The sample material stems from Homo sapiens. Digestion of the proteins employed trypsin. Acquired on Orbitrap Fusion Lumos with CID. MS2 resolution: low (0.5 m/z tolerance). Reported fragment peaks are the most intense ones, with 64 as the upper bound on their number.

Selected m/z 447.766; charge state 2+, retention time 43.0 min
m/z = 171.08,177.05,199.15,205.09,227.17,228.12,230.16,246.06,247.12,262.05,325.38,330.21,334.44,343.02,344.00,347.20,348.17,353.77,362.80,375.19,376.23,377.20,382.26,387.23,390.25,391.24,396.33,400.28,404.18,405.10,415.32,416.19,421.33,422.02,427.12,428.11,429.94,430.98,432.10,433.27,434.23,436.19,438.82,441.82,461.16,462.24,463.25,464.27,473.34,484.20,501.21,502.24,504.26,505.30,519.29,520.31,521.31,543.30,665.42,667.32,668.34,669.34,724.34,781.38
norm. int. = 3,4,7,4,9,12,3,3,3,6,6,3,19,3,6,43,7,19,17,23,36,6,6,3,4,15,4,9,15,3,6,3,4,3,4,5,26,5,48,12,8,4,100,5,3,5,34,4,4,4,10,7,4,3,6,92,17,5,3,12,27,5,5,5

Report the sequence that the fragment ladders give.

Precursor m/z 447.766 at 2+ works out to 893.517 Da neutral mass.

The y series goes from the C-terminus, and its starting value is water plus a proton (19.018):
y1 376.23: +357.21 = K(+229.16)
y2 463.25: +87.02 = S
y3 520.31: +57.06 = G
y4 667.32: +147.01 = F
y5 724.34: +57.02 = G
y6 781.38: +57.04 = G
From the last y ion to the whole peptide (MH+): 113.14 = L/I

b series, read from the N-terminus, starting from a proton (1.007):
b2 171.08: +170.07 = a mass that would fit A + V, or G + L/I
b3 228.12: +57.04 = G
b4 375.19: +147.07 = F
b5 432.10: +56.91 = G
b6 519.29: +87.19 = S
MH+ minus water minus the last b ion: 357.22 = K(+229.16)

The matched peptide reads LGGFGSK[TMT6plex] and has a calculated mass of 893.517 Da. These steps cannot tell L from I.

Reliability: 99%
Peak identities:
| m/z | ion |
|---|---|
| 171.08 | b2 |
| 228.12 | b3 |
| 334.44 | y4++ |
| 353.77 | y5-H2O++ |
| 362.80 | y5++ |
| 375.19 | b4 |
| 376.23 | y1 |
| 377.20 | y1 13C |
| 391.24 | y6++ |
| 404.18 | a5 |
| 432.10 | b5 |
| 433.27 | b5 13C |
| 438.82 | precursor-H2O++ |
| 463.25 | y2 |
| 464.27 | y2 13C |
| 501.21 | b6-H2O |
| 519.29 | b6 |
| 520.31 | y3 |
| 521.31 | y3 13C |
| 667.32 | y4 |
| 724.34 | y5 |
| 781.38 | y6 |